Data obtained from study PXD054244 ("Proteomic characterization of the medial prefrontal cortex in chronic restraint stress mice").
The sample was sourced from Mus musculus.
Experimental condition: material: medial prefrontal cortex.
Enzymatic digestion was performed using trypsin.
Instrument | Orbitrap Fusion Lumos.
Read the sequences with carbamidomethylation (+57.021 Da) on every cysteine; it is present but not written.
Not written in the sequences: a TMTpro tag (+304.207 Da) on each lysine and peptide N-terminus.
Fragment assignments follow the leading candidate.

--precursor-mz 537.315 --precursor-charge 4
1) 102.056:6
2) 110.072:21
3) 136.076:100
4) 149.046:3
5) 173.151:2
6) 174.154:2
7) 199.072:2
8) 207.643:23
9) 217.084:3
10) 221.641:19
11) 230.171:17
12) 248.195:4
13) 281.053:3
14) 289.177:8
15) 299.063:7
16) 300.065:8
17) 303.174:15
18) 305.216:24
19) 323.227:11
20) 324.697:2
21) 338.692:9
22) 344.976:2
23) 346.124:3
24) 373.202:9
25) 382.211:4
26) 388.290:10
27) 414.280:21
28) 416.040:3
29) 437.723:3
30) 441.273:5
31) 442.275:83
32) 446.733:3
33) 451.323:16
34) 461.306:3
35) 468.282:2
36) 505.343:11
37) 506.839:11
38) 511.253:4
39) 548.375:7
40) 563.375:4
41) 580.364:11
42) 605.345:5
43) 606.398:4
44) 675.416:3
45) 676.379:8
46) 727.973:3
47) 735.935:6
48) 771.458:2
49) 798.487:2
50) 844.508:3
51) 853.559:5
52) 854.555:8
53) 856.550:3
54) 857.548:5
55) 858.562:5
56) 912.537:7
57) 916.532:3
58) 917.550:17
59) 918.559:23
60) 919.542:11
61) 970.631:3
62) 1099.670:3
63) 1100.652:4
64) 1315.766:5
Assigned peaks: 102.06 is imm E, 110.07 is imm H, 136.08 is imm Y, 199.07 is int. SE-18, 217.08 is int. SE, 221.64 is b1^2, 303.17 is b2^2, 305.22 is tag ion, 338.69 is b3^2, 346.12 is int. SEE, 373.20 is b4-18^2, 382.21 is b4^2, 414.28 is a1, 437.72 is b5-18^2, 442.28 is b1, 446.73 is b5^2, 451.32 is y1, 506.84 is y3^2, 511.25 is b6^2, 563.38 is y4^2, 580.36 is y2, 605.35 is b2, 676.38 is b3, 735.94 is y7^2, 771.46 is y8^2
Putative peptide: HYASEEIKEK
Chance of being right: 0.99
Modified residues: only the fixed ones
Molecular formula: C78[13C]21H159N17[15N]6O28
Monoisotopic mass: 2145.2252 Da
Cleavages seen: 9 of 9
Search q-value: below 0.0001
Protein match: Spectrin beta chain, non-erythrocytic 1 (Sptbn1, Q62261)
Location: 1982-1991
Organism: Mus musculus
Neutral mass: 2145.231 Da